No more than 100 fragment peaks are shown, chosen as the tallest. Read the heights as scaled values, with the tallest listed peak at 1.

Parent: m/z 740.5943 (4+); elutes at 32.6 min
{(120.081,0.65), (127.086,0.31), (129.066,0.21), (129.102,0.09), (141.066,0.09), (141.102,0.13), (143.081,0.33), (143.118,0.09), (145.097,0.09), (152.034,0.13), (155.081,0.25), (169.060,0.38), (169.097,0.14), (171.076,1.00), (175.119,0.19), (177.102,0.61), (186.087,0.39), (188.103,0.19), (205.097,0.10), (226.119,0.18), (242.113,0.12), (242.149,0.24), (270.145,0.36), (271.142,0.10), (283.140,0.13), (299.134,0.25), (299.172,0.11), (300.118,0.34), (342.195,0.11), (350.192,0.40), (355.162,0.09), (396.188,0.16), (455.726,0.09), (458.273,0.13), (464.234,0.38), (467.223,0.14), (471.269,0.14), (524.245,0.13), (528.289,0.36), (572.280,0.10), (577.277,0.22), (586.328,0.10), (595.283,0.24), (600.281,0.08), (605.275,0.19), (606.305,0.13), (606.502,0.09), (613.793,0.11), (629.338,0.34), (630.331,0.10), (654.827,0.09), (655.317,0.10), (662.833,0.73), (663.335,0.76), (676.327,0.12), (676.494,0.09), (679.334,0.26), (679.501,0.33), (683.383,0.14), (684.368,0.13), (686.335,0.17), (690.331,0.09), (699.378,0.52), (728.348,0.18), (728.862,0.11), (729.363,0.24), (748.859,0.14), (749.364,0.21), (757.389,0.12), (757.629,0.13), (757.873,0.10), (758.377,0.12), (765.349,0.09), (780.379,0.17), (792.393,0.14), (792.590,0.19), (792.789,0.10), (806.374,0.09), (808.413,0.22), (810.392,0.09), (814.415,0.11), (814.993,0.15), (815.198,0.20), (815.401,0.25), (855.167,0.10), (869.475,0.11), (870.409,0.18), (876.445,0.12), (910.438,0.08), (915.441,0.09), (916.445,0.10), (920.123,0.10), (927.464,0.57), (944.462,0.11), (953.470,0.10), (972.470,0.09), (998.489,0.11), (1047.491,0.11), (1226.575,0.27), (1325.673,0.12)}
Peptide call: GPP(+15.99)GAAGAP(+15.99)GPQGFQGPAGEP(+15.99)GEP(+15.99)GQTGPAGAR
Confidence in the match: 0.35
Other candidates: none found
Annotated peaks: 120.08 = immonium F, 127.09 = a2, 155.08 = b2, 175.12 = y1, 226.12 = int GPA, 242.11 = int P(+15.99)GA, 271.14 = int AAGA, 283.14 = int GPQ, 299.13 = int P(+15.99)GQ, 300.12 = int GEP(+15.99), 355.16 = int PAGE, 396.19 = b5, 455.73 = y10-NH3^2, 464.23 = y10^2, 467.22 = b6, 471.27 = y5, 524.25 = b7, 528.29 = y6, 577.28 = b8-H2O, 595.28 = b8, 600.28 = int P(+15.99)GPQGF, 605.28 = y13-NH3^2, 613.79 = y13^2, 629.34 = y7, 757.39 = y8, 765.35 = b10, 814.42 = y9, 910.44 = y10-NH3, 927.46 = y10, 1047.49 = b13, 1226.58 = y13

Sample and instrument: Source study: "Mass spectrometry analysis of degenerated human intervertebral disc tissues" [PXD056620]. The sample comes from Homo sapiens. FFPE sections lysed in SDS/TEAB, sonicated, S-Trap trypsin digestion, R3 desalting; nanoLC (UltiMate 3000) on Q Exactive HF Orbitrap, DDA, label-free. Conditions of this sample: material: intervertebral disc; clinical group: degenerative disc disease. The peptides come from proteins digested with trypsin. Fragment spectra were generated by HCD and measured on Q Exactive HF.